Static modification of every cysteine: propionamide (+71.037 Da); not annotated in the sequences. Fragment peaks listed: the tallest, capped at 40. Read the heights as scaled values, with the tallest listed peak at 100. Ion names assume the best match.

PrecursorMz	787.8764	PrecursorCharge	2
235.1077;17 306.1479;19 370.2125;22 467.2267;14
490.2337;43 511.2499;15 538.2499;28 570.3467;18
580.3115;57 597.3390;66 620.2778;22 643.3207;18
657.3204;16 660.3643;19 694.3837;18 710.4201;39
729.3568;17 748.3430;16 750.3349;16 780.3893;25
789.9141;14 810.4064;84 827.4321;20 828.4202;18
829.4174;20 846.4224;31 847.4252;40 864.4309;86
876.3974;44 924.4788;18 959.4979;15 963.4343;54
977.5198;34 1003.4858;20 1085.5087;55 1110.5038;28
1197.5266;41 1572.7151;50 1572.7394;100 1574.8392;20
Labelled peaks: 306.1479 = y2 +IC, 490.2337 = y4 +PS, 657.3204 = b7, 827.4321 = b9 +AV, 1085.5087 = b11 +EE, 511.2499 = b6-H2O, 810.4064 = b9-NH3
Proposed peptides: {"AVTEGAQAVEEPSIC": 0.90}
Molecular formula: C65H107N17O26S
Monoisotopic mass: 1573.7294 Da
Error: +5.6 ppm
Share of listed intensity explained: 20%
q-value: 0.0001
Protein match: NADH-ubiquinone oxidoreductase 75 kDa subunit, mitochondrial (NDUFS1, P28331)
Position in protein: 713-727
Species: Homo sapiens
Neutral mass: 1573.738 Da
Order not shown by the fragments: A1-Q7, A8-V9, P12-S13, I14-C15

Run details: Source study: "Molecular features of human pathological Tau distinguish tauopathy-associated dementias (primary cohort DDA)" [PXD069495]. Species: Homo sapiens. Conditions of this sample: material: cerebral cortex; clinical group: Alzheimer disease; extract: sarkosyl-insoluble fraction. The enzyme used for digestion was trypsin. What were the spectra measured on? timsTOF Pro.